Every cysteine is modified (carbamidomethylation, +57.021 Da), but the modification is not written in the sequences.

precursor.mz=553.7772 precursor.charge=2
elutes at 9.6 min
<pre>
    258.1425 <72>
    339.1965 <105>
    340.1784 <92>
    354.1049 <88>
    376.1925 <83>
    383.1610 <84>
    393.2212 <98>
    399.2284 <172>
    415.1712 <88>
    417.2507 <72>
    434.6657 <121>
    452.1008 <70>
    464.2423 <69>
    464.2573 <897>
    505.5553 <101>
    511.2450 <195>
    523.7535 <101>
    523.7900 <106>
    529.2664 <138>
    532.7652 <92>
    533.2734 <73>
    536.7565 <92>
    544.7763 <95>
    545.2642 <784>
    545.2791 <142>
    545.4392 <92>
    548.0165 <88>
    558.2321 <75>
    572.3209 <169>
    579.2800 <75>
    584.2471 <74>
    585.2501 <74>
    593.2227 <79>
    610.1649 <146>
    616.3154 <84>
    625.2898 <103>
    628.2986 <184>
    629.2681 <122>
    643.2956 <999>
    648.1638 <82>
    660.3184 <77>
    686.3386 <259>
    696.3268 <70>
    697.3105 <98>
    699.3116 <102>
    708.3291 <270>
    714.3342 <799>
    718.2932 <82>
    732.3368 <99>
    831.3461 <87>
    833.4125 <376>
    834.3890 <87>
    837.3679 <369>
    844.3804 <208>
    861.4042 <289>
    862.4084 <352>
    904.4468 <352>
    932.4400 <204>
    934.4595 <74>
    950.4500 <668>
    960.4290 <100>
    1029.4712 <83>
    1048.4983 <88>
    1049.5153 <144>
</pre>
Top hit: RLEEDAFAR
Est. probability: 99%
Other candidates: -
PTMs: none | Molecular formula: C47H75N15O16 | Calculated mass: 1105.5516 Da | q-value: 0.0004 | Measured neutral mass: 1105.540 Da | Residues whose order the peaks leave open: none
Fragment ions: 643.2956 = b5, 464.2573 = y4, 714.3342 = b6, 545.2642 = parent-NH3++, 950.4500 = y8, 833.4125 = a7, 837.3679 = y7, 904.4468 = a8, 861.4042 = b7, 708.3291 = y6, 686.3386 = a6, 844.3804 = b7-NH3, 932.4400 = b8, 511.2450 = b4-NH3, 399.2284 = b3, 625.2898 = b5-H2O, 393.2212 = y3, 697.3105 = b6-NH3, 544.7763 = parent-H2O++, 376.1925 = y3-NH3, 579.2800 = y5, 696.3268 = b6-H2O

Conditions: Sample conditions: organism: Macaca fascicularis; material: sperm. The protease used was trypsin. Tandem mass spectra were obtained on timsTOF Pro.